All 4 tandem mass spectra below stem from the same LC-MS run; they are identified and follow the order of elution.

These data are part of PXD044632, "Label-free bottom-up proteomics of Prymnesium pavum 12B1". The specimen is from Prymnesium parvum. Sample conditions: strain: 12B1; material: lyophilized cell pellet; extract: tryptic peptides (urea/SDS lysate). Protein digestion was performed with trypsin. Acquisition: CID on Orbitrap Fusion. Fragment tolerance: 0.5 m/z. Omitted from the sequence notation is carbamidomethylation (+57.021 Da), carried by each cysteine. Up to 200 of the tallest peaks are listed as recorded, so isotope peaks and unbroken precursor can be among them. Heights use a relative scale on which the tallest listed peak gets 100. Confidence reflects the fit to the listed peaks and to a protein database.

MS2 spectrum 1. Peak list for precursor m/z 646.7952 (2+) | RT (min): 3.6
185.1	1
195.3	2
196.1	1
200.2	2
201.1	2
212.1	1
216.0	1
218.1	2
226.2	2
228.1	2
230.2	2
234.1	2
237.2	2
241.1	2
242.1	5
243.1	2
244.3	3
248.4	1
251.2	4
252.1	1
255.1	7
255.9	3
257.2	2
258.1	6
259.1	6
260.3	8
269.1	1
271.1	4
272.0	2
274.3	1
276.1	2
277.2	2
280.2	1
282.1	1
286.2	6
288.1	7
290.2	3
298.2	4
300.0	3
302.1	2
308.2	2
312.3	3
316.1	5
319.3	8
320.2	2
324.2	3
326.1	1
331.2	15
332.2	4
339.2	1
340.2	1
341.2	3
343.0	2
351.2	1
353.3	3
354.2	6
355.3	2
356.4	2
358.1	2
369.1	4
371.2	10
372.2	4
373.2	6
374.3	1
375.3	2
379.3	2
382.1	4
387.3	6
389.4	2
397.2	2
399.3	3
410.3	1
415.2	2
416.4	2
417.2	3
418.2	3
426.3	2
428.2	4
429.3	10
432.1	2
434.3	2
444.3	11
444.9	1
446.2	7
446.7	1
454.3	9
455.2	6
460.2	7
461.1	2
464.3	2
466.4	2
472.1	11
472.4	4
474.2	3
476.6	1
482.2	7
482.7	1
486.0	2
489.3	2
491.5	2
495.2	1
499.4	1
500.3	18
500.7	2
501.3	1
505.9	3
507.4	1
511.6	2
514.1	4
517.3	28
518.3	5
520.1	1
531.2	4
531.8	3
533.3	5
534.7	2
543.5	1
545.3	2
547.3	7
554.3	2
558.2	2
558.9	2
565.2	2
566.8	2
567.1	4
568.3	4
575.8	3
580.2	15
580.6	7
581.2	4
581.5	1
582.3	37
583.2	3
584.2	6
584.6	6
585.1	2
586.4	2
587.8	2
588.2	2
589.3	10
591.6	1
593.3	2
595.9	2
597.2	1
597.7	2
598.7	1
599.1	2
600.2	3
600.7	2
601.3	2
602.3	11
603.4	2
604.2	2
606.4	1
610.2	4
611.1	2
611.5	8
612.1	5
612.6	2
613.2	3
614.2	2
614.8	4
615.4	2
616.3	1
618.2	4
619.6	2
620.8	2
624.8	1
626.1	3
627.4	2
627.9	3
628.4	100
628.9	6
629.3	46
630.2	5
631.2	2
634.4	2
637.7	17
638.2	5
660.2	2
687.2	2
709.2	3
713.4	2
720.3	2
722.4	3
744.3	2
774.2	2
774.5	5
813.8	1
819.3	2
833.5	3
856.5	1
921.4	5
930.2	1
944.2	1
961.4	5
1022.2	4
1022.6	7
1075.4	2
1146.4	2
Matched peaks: 637.7 = p-H2O^2, 602.3 = y12-H2O^2, 589.3 = y5, 611.5 = y12^2, 460.2 = y4, 354.2 = b5-H2O, 921.4 = y8, 961.4 = b10, 271.1 = b4, 218.1 = y2, 355.3 = b5-H2O iso1, 461.1 = y4 iso1
Suggested sequence: AAGATM(ox)NAEQNAK
Posterior probability: 0.90
Lower-ranked matches: none found

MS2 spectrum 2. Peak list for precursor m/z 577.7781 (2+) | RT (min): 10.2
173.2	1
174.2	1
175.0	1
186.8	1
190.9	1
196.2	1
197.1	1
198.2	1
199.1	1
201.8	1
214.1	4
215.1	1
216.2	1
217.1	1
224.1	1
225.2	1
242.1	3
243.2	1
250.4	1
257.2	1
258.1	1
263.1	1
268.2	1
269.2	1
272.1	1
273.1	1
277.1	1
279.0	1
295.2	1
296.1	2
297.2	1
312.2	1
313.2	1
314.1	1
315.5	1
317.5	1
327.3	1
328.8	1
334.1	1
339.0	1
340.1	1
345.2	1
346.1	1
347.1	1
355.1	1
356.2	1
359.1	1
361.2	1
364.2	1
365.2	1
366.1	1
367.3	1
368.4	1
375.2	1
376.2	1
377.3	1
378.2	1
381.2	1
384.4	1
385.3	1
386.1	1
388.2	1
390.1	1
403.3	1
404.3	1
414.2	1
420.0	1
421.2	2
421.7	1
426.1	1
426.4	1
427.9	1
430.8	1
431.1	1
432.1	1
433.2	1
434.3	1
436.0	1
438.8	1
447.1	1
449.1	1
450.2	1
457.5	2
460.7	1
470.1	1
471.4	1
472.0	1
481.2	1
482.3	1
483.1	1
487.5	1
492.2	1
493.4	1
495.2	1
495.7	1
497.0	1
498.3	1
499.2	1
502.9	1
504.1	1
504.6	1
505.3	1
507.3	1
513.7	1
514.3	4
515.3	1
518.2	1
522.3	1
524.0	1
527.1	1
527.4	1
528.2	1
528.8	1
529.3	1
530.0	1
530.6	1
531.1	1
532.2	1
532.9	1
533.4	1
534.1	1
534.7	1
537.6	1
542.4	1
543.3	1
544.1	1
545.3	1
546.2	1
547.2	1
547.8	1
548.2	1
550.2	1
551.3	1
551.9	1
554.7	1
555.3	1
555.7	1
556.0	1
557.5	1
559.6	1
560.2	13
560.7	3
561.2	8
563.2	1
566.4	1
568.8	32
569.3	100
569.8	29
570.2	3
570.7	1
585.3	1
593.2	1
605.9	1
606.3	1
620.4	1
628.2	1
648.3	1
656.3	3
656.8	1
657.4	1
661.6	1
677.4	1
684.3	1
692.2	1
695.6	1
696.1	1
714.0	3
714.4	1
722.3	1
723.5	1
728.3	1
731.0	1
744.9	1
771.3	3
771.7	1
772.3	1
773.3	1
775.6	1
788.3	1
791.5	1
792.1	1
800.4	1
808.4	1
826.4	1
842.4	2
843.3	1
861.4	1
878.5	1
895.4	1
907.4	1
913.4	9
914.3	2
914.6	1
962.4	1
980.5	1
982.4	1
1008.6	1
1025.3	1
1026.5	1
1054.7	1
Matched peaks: 568.8 = p-H2O^2, 913.4 = y8, 214.1 = a2, 242.1 = b2, 771.3 = y6, 656.3 = y5, 296.1 = b3-NH3, 842.4 = y7, 914.3 = y8 iso1
Suggested sequence: QIAADETNHR
Posterior probability: 0.99
Lower-ranked matches: none found

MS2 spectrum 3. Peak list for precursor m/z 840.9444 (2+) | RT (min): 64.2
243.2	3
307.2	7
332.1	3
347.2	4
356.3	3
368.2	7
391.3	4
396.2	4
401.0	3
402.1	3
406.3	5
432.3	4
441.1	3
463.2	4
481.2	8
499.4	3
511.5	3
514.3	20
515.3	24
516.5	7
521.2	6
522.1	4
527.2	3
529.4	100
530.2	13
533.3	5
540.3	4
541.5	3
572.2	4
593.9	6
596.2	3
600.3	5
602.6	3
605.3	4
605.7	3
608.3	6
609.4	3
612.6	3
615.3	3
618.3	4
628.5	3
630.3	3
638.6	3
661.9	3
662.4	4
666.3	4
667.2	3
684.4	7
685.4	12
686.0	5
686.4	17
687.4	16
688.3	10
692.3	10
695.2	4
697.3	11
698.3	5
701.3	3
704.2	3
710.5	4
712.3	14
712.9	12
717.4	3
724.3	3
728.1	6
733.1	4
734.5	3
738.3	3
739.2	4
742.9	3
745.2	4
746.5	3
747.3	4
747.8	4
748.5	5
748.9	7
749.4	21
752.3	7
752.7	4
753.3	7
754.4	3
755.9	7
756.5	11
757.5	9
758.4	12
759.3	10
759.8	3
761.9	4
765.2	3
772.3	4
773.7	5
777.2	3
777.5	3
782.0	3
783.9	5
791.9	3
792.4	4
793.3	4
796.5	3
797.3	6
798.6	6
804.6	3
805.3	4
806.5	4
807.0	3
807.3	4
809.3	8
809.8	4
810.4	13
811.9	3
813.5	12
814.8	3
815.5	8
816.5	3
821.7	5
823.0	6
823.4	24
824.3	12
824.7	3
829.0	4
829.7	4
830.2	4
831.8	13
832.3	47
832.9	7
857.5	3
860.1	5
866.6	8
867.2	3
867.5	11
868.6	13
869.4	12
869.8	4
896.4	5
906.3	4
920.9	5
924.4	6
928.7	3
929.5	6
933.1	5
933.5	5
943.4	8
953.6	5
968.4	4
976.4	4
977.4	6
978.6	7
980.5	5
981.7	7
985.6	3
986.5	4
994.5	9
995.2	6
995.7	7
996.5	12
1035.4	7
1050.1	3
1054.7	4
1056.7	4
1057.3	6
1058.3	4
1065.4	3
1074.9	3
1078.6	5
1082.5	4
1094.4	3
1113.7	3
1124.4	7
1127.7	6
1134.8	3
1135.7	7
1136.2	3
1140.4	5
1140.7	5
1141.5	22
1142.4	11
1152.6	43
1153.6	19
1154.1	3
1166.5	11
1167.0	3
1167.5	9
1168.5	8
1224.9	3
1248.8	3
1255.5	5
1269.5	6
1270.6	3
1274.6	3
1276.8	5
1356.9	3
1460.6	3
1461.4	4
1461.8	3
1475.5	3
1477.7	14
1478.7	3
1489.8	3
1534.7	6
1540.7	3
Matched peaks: 529.4 = y5, 832.3 = p-H2O^2, 1152.6 = b12, 1153.6 = b12 iso1, 712.3 = y14^2, 530.2 = y5 iso1, 994.5 = b10, 943.4 = y9, 866.6 = b9, 815.5 = y8, 608.3 = b7-NH3, 600.3 = y6, 432.3 = y4, 816.5 = y8 iso1, 609.4 = b7-NH3 iso1
Suggested sequence: GLSPAQALQQSAPPSTK
Posterior probability: 0.99
Lower-ranked matches: none found

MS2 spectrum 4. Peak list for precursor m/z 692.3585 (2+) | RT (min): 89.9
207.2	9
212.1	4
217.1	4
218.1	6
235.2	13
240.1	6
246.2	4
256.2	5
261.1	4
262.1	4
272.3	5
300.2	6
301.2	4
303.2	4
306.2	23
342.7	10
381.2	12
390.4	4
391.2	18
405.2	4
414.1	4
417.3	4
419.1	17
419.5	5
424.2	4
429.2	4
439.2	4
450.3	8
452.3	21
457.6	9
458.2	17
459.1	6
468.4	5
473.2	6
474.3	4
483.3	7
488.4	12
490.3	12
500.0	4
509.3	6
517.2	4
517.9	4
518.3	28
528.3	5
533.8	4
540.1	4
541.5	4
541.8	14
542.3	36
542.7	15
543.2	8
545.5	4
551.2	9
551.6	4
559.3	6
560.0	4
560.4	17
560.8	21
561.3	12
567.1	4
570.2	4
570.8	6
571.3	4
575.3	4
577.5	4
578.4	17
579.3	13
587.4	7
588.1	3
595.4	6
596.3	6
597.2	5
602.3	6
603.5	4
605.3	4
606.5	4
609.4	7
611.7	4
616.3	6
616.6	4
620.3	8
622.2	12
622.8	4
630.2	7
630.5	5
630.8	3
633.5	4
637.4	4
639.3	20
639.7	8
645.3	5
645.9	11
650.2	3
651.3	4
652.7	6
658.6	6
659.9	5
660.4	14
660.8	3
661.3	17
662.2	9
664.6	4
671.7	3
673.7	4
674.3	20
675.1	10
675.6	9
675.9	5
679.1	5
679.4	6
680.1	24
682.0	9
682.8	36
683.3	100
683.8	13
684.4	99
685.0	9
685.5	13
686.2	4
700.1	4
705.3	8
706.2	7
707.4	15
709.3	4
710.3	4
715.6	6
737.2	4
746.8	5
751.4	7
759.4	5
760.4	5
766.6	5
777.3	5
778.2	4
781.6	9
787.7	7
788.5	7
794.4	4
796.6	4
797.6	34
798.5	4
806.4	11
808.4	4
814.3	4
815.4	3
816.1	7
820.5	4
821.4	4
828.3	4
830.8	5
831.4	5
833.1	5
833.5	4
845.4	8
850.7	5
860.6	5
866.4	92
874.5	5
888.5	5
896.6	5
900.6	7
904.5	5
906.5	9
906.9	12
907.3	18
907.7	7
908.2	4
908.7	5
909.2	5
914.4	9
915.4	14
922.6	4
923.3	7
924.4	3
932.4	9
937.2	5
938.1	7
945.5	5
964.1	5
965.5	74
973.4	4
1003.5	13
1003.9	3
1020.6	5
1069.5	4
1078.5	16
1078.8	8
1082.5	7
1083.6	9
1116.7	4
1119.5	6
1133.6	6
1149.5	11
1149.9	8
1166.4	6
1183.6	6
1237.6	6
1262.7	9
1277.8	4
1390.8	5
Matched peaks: 683.3 = p-H2O^2, 866.4 = y8, 965.5 = y9, 518.3 = b5, 306.2 = b3, 452.3 = y4, 391.2 = a4, 419.1 = b4, 1078.5 = y10, 1003.5 = b10, 235.2 = b2, 381.2 = y3, 490.3 = a5, 1149.5 = y11, 551.2 = y5, 932.4 = b9, 207.2 = a2, 751.4 = y7, 218.1 = y2, 1237.6 = b12, 217.1 = b2-H2O, 833.5 = b8
Suggested sequence: YAALVDEAVAYAK
Posterior probability: 0.99
Lower-ranked matches: none found